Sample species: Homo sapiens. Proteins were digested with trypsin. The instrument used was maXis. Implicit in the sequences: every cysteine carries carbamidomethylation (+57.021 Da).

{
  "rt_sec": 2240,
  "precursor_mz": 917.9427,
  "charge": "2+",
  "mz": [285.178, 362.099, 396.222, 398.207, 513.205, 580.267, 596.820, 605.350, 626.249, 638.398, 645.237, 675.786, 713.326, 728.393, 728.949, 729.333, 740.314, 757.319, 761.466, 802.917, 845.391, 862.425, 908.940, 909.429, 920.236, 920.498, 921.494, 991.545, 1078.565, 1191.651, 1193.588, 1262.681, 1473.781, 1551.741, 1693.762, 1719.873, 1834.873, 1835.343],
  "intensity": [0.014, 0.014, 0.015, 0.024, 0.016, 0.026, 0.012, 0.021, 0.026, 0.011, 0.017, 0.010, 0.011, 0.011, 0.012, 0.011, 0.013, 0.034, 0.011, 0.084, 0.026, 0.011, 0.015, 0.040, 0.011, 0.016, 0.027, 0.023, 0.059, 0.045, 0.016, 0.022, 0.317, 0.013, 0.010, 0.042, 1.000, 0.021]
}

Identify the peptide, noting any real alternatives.
- DDMPNALSALSDLHAHK (confidence 99%)

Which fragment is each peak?
362.099	b(3)
396.222	int. PNAL
605.350	y(5)
728.393	y(14)-18^2+
757.319	b(7)
802.917	y(15)^2+
908.940	parent-18^2+
909.429	parent-17^2+
920.498	y(8)
991.545	y(9)
1078.565	y(10)
1191.651	y(11)
1262.681	y(12)
1473.781	y(14)
1551.741	b(15)
1719.873	y(16)
1834.873	parent

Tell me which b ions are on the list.
b3, b7 and b15.

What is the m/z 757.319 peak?
m/z 757.319 is assigned as b(7), that is, the first 7 residues (DDMPNAL), charge 1+.

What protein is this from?
Hemoglobin subunit alpha (HBA1, P69905), residues 75 to 91.